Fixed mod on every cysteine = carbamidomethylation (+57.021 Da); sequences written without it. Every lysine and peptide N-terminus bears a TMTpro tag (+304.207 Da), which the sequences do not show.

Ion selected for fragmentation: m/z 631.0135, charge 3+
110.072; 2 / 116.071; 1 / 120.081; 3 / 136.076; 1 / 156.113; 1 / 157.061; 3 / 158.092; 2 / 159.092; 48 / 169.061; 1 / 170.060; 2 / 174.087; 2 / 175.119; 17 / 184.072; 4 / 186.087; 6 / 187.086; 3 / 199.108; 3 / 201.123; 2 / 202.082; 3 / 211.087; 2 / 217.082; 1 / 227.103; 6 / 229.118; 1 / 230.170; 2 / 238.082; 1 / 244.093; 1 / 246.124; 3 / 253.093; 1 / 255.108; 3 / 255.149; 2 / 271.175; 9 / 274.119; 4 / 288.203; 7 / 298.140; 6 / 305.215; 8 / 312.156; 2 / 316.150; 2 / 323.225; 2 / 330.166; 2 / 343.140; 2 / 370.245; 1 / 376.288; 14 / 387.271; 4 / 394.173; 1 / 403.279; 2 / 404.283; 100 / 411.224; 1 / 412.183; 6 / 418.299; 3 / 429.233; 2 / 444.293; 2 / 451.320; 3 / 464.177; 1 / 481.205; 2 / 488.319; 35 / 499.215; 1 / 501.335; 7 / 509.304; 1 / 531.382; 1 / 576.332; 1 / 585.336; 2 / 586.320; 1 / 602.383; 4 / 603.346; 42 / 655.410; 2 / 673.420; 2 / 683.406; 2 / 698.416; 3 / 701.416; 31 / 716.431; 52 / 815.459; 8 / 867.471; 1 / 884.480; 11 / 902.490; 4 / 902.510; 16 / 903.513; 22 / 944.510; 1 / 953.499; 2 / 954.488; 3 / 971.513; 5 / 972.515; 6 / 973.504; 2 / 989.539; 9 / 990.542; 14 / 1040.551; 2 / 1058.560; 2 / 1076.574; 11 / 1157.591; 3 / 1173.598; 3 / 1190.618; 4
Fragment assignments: 175.119 y1; 288.203 y2; 387.271 y3; 488.319 y4; 603.346 y5; 716.431 y6; 902.510 y7; 1076.574 y9; 1190.618 y10; 404.283 b1; 501.335 b2; 701.416 b4; 815.459 b5; 902.490 b6; 158.092 y1-NH3; 271.175 y2-NH3; 370.245 y3-NH3; 585.336 y5-H2O; 586.320 y5-NH3; 698.416 y6-H2O; 1058.560 y9-H2O; 1173.598 y10-NH3; 683.406 b4-H2O; 884.480 b6-H2O; 971.513 b7-H2O; 1157.591 b8-H2O; 376.288 a1; 602.383 a3; 673.420 a4; 174.087 int(NS-CO); 184.072 int(NS-H2O); 186.087 int(AN); 199.108 int(PE-CO); 201.123 int(TV); 202.082 int(NS); 217.082 int(DT); 227.103 int(PE); 229.118 int(LD); 246.124 int(SW-CO); 274.119 int(SW); 298.140 int(PEA); 312.156 int(LDT-H2O); 316.150 int(DTV); 330.166 int(LDT); 412.183 int(PEAN); 429.233 int(LDTV); 499.215 int(PEANS); 159.092 immonium W; 305.215 cleaved tag; 972.515 b7-H2O isotope
Top candidate: VPEANSSWLDTVIR
Estimated probability: 99%
Could also be: n/a
Protein match: Acetyltransferase component of pyruvate dehydrogenase complex (DLAT, A0A9F5ITD0)
Taxon: Python bivittatus

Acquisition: Organism of origin: Python bivittatus. The sample: material: heart ventricle tissue; mixed: pooled feeding timepoints (TMT multiplex). The proteins had been digested by trypsin. Analysis was carried out on Q Exactive HF-X. These are deconvoluted peaks, so an ion of higher charge, the precursor included, can appear at its 1+ m/z.